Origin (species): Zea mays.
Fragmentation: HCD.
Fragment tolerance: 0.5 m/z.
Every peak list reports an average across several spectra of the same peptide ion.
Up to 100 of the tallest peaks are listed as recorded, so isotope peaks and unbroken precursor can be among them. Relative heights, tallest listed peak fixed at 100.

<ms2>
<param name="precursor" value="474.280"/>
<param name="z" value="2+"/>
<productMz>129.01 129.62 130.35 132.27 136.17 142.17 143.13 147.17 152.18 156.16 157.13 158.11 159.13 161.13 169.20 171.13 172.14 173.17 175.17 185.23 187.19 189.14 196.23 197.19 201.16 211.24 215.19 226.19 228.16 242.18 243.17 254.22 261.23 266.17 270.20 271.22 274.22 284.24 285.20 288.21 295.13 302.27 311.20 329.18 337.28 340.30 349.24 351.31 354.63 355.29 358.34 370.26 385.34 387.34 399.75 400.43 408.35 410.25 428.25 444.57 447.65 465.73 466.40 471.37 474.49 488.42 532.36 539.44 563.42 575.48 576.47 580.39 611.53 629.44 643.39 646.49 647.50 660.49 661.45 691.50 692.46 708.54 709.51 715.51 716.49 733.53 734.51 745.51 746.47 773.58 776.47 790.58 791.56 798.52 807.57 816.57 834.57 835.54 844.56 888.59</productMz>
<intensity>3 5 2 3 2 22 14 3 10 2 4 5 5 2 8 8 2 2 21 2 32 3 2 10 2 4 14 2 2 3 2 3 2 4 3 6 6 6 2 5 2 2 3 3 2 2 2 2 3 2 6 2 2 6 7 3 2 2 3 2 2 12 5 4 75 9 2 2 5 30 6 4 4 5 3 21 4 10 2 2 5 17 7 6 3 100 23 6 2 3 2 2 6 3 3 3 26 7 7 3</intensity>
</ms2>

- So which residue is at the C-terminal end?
  Residue: arginine (R).

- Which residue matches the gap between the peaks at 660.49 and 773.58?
  The gap comes to 113.09. The residue that fits is leucine or isoleucine (L/I), residue mass 113.08.

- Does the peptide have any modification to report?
  The answer is no.

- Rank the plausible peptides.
  * LTSASTVLR: 99%

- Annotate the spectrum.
  175.17  y1+
187.19  a2+
197.19  b2-H2O+
215.19  b2+
274.22  a3+
284.24  b3-H2O+
302.27  b3+
355.29  b4-H2O+
387.34  y3+
471.37  y4-NH3+
488.42  y4+
575.48  y5+
576.47  y5+ 13C
629.44  y6-NH3+
646.49  y6+
647.50  y6+ 13C
660.49  b7+
661.45  b7+ 13C
715.51  y7-H2O+
733.53  y7+
734.51  y7+ 13C
773.58  b8+
816.57  y8-H2O+
834.57  y8+
835.54  y8+ 13C

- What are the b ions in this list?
  b2, b3, b7 and b8.

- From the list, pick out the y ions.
  y1, y3, y4, y5, y6, y7 and y8.

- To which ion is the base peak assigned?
  m/z 733.53 corresponds to y7+, i.e. the last 7 residues (SASTVLR), charge 1+.